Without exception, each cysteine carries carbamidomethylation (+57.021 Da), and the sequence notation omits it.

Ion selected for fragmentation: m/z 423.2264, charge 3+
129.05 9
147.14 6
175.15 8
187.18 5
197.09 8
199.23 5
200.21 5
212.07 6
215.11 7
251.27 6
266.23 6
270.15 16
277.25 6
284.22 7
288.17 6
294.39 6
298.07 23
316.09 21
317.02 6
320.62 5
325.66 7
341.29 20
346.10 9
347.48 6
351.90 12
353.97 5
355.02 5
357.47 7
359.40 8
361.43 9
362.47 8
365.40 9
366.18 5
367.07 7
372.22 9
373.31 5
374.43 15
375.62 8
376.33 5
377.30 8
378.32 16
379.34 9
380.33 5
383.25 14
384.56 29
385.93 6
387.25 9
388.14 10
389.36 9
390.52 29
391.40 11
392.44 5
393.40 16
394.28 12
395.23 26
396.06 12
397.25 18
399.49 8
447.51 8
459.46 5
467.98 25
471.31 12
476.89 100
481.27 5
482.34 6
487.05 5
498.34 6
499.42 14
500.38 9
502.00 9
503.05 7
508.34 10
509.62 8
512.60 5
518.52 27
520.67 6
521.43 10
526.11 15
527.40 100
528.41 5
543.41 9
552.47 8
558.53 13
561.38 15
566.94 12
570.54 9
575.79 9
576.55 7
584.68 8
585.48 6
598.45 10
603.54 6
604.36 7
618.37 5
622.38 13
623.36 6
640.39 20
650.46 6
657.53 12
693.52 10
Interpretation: [Formyl]-ADTIAKNELHK - fairly confident
Molecular formula: C54H90N16O19 | Error: +0.4 ppm | Explained intensity: 28% | Protein's organism: Rattus norvegicus | Residues whose order the peaks leave open: A1-D2, I4-K6
Fragment matches:
  147.14 y1
  215.11 b2
  284.22 y2
  298.07 b3-H2O
  316.09 b3
  397.25 y3
  476.89 y8²⁺
  526.11 y4
  527.40 y9²⁺
  561.38 b10²⁺
  640.39 y5

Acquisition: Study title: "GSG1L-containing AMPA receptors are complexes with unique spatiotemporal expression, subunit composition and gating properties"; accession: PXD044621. Species: Rattus norvegicus. Recorded for this sample: material: brain membranes; extract: affinity purified protein complexes, in-gel tryptic digest. Digestion protease: trypsin. Acquisition was done on LTQ Orbitrap Elite. Expect fragment mass errors of up to 0.5 m/z.